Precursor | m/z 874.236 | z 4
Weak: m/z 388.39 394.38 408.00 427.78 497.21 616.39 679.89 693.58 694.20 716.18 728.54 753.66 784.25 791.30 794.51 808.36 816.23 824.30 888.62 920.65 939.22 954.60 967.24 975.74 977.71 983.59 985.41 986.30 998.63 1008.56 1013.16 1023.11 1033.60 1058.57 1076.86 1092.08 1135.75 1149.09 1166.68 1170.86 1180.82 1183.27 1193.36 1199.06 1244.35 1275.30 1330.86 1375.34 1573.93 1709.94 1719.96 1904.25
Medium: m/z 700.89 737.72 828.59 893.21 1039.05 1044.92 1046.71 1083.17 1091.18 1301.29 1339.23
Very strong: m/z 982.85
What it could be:
#1 FVDWPTFLQESVIYILAARPN(deam)SLAIHLKPPG (confidence 45%)
#2 FVDWPTFLQESVIYILAAR(cit)PNSLAIHLKPPG (confidence 15%)
#3 other (confidence 40%)
The doubt is over which residue is modified.
Peak labels, taking the likeliest candidate: 700.89 y13++, 824.30 y23-H2O+++, 828.59 y16++, 893.21 b7, 982.85 y27+++, 1023.11 y19++, 1044.92 y28+++, 1180.82 y22++, 1275.30 b22++, 1301.29 y24++, 1709.94 b30++

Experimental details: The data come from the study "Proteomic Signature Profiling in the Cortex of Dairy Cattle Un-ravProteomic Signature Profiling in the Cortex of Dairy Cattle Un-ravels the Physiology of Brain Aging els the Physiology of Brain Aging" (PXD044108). The biological material was derived from Bos taurus. SDS lysis, sonication, trypsin digestion on S-Trap filters; nanoUPLC C18 column, 201 min gradient, LTQ Orbitrap XL, DDA with CID top 10; label-free quantification. Sample details: material: brain cortex; health: healthy; treatment: adult (7-12 years). Peptides were generated by digestion with trypsin. Fragmentation mode: CID. Expect fragment mass errors of up to 0.5 m/z.